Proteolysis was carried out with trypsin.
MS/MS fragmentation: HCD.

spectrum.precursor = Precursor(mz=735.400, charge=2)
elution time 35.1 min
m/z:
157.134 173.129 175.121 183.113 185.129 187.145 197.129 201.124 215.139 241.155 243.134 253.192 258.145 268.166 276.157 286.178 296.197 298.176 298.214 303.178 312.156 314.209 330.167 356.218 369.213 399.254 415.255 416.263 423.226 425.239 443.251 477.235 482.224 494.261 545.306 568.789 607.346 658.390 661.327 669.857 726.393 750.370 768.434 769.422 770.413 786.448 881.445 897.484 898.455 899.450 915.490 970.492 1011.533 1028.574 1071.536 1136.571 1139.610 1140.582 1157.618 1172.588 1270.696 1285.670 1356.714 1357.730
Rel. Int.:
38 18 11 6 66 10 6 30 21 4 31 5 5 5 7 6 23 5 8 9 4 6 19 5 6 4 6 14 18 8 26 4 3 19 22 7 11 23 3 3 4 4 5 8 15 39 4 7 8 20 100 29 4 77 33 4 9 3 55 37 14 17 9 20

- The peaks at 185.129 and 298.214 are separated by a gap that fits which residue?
  The gap equals 113.085 and corresponds to leucine or isoleucine (L/I), which has a residue mass of 113.084.

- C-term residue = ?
  Lysine, i.e. K.

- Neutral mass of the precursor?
  Take the m/z, subtract 1.00728, multiply what remains by 2, and you get 1468.785 Da.

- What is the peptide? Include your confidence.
  IALTTAEYLAFEK
Probability: 0.99

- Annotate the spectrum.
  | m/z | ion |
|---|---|
| 185.129 | b2 |
| 157.134 | a2 |
| 1172.588 | y10 |
| 1071.536 | y9 |
| 970.492 | y8 |
| 899.450 | y7 |
| 494.261 | y4 |
| 423.226 | y3 |
| 1285.670 | y11 |
| 770.413 | y6 |
| 607.346 | y5 |
| 1356.714 | y12 |
| 298.214 | b3 |
| 276.157 | y2 |
| 286.178 | int ALT |
| 268.166 | int ALT-H2O |
| 258.145 | y2-H2O |
| 726.393 | precursor-H2O 2+ |
| 477.235 | y4-NH3 |
| 881.445 | y7-H2O |
| 669.857 | y12-H2O 2+ |

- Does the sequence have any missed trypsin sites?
  None were missed.

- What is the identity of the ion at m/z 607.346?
  m/z 607.346 corresponds to y5, i.e. the last 5 residues (LAFEK), charge 1+.